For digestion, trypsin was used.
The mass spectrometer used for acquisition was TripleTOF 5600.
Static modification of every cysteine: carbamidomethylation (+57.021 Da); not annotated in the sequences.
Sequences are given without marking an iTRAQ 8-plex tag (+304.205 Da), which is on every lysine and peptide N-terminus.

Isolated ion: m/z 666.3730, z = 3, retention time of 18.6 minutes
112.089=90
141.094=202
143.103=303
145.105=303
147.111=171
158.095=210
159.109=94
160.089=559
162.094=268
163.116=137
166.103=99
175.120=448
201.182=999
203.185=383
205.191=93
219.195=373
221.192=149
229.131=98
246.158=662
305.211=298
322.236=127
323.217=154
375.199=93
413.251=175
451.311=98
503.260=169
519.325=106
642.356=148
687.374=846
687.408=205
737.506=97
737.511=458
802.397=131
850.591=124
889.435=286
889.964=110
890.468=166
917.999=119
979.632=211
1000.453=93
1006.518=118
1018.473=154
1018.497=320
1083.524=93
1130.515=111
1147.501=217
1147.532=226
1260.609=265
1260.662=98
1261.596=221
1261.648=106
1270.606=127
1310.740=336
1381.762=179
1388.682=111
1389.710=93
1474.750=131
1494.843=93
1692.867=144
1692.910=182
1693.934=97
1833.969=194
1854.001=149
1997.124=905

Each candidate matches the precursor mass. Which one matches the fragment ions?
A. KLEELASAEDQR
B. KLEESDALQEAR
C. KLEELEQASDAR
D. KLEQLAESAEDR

KLEESDALQEAR, labeled B. Compare the matched b and y ions: 8 for A, 16 for B, 9 for C and 7 for D.

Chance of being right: 0.99
Matched peaks: 158.095 -> y1-NH3 | 175.120 -> y1 | 229.131 -> y2-NH3 | 246.158 -> y2 | 305.211 -> intact tag | 375.199 -> y3 | 503.260 -> y4 | 687.374 -> y6 | 737.511 -> b1 | 802.397 -> y7 | 850.591 -> b2 | 889.435 -> y8 | 979.632 -> b3 | 1000.453 -> y9-H2O | 1018.473 -> y9 | 1130.515 -> y10-NH3 | 1147.532 -> y10 | 1260.609 -> y11 | 1310.740 -> b6 | 1381.762 -> b7 | 1494.843 -> b8